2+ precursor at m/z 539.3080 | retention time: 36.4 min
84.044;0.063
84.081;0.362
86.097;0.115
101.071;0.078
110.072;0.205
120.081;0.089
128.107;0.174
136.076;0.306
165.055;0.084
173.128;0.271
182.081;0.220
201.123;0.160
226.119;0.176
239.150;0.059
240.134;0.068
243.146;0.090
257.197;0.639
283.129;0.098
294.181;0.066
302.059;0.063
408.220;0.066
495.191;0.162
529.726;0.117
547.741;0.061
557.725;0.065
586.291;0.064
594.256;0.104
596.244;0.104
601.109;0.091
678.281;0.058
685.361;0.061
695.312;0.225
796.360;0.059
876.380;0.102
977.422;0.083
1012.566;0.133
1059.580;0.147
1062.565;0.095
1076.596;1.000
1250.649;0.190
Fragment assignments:
- y2, 294.18
- y3, 408.22
- b2-H2O, 239.15
- b2-NH3, 240.13
- immonium Q-NH3, 84.04
- immonium K-NH3, 84.08
- immonium L/I, 86.10
- immonium Q, 101.07
- immonium F, 120.08
ID: KQINSVNKF (confidence 90%)
PTMs: none | Elemental formula: C48H80N14O14 | Calculated mass: 1076.5978 Da | Precursor mass error: +3.3 ppm | Share of listed intensity explained: 15% | Cleavages seen: 2 of 8 | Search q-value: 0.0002 | Precursor neutral mass: 1076.601 Da

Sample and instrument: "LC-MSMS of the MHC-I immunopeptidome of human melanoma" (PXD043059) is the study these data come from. Taxonomy: Homo sapiens. Conditions of this sample: extract: MHC class I immunoprecipitated peptides. Peptides analyzed as is, no protease digest. The measurements were made on orbitrap.